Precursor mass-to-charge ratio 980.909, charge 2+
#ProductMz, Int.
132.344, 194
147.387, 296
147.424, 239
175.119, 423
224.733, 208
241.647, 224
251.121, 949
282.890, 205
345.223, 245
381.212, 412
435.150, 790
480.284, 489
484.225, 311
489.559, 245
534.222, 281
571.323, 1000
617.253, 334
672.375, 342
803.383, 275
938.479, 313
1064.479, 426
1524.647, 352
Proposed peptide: MFSADTDENMM[+15.9949]TPEGLR, 0.50; or MFSADTDENM[+15.9949]MTPEGLR, 0.40
Positional isomers that this scan does not fully resolve.
Protein match: Uncharacterized protein LOC113495579 isoform X1 (LOC113495579, A0A7E5VPA2)
Protein positions: 140-156
Taxon: Trichoplusia ni
Observed mass: 1959.803 Da
Explained peaks for the leading candidate: 175.119 = y1, 251.121 = a2, 345.223 = y3, 571.323 = y5, 672.375 = y6, 1064.479 = y9, 1524.647 = y13

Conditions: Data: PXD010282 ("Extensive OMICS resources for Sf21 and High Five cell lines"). Species in the dataset: Spodoptera frugiperda and Trichoplusia ni. Recorded for this sample: strain: High Five; material: cells; extract: tryptic peptides, high pH reversed-phase prefractionated; method: MaxQuant Andromeda peak list, HCD FTMS. The protein sample was treated with trypsin for digestion. Multiply charged fragments may be listed at their singly charged m/z, since the data were charge-deconvoluted.